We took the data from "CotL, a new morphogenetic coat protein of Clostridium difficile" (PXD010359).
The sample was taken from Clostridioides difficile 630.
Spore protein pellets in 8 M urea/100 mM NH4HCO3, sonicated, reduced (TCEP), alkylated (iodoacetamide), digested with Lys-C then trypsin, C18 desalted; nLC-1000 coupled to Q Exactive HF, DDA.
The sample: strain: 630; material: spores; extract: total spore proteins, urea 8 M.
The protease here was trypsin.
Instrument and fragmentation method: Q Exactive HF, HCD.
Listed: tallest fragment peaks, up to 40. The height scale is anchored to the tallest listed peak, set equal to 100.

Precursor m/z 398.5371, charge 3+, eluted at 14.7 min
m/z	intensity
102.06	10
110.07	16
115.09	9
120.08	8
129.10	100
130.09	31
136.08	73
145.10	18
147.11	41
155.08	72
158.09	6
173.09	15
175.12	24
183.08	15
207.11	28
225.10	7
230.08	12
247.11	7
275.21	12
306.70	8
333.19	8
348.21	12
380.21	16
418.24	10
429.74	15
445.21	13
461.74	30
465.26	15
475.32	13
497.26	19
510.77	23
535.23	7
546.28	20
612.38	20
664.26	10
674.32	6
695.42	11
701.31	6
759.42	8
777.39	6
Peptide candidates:
  EAAYM(ox)HSIKK, 0.99
Modifications: oxidation on M5 | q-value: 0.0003 | Protein's organism: Clostridioides difficile
Fragment ions: y1-H2O+ at 129.10, Y immonium at 136.08, y1+ at 147.11, y1-NH3+ at 130.09, y7++ at 461.74, y5+ at 612.38, y8++ at 497.26, y6++ at 380.21, H immonium at 110.07, y8-CH4SO++ at 465.26, a2+ at 173.09, b2-H2O+ at 183.08, y7-CH4SO++ at 429.74, y4+ at 475.32, y6-CH4SO++ at 348.21, y2+ at 275.21, y6-CH4SO+ at 695.42, a1+ at 102.06, y6+ at 759.42, y5++ at 306.70, internal-HS at 225.10